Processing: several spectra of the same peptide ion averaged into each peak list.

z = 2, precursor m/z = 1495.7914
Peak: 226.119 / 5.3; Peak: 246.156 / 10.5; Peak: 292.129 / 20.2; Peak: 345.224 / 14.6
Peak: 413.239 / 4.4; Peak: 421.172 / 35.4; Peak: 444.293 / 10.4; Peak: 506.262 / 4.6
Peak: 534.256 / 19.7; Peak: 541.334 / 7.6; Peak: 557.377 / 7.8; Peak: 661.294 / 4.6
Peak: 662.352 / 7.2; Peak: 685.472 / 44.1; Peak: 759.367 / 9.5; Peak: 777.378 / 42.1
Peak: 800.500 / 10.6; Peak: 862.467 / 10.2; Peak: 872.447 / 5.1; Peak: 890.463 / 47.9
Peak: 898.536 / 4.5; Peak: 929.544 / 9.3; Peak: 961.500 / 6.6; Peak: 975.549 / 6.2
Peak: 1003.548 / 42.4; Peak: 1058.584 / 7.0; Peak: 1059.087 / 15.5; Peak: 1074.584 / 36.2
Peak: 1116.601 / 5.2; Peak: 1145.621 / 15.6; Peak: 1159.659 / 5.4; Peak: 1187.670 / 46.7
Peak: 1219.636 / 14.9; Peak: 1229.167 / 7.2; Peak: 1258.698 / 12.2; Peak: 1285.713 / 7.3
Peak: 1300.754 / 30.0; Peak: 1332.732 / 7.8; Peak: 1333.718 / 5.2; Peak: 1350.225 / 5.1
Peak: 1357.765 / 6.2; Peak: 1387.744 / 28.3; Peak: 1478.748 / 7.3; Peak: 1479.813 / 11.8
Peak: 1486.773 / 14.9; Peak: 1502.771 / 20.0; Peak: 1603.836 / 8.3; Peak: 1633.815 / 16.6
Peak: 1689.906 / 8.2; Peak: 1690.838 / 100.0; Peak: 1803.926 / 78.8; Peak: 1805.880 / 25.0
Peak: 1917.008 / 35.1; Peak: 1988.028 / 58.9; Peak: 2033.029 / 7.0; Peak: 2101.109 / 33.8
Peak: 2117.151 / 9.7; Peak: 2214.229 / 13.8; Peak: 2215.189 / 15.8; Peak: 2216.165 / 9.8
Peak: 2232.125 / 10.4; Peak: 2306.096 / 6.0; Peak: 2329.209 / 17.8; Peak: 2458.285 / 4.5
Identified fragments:
m/z 246.156: y2
m/z 345.224: y3
m/z 444.293: y4
m/z 557.377: y5
m/z 685.472: y6
m/z 800.500: y7
m/z 929.544: y8
m/z 1058.584: y9
m/z 1145.621: y10
m/z 1258.698: y11
m/z 1387.744: y12
m/z 1502.771: y13
m/z 1633.815: y14
m/z 1690.838: y15
m/z 1803.926: y16
m/z 1917.008: y17
m/z 1988.028: y18
m/z 2101.109: y19
m/z 2214.229: y20
m/z 2329.209: y21
m/z 1229.167: y22++
m/z 1285.713: y23++
m/z 1350.225: y24++
m/z 292.129: b2
m/z 421.172: b3
m/z 534.256: b4
m/z 662.352: b5
m/z 777.378: b6
m/z 890.463: b7
m/z 1003.548: b8
m/z 1074.584: b9
m/z 1187.670: b10
m/z 1300.754: b11
m/z 1357.765: b12
m/z 1603.836: b14
m/z 2306.096: b20
m/z 759.367: b6-H2O
m/z 872.447: b7-H2O
m/z 506.262: a4
m/z 862.467: a7
m/z 975.549: a8
m/z 1159.659: a10
m/z 1486.773: precursor-H2O++
m/z 413.239: internal DIIA
Best hit: YQELKDIIAILGMDELSEEDKLVVAR
ID confidence: 99%
Elemental formula: C132H220N32O44S
Theoretical neutral mass: 2989.5682 Da
Matched intensity: 84%
From protein: ATP synthase subunit beta (atpD, P0ABB4)
Order not shown by the fragments: Y1-Q2, A25-R26

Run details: Taxon: Escherichia coli. The fragments were produced by HCD.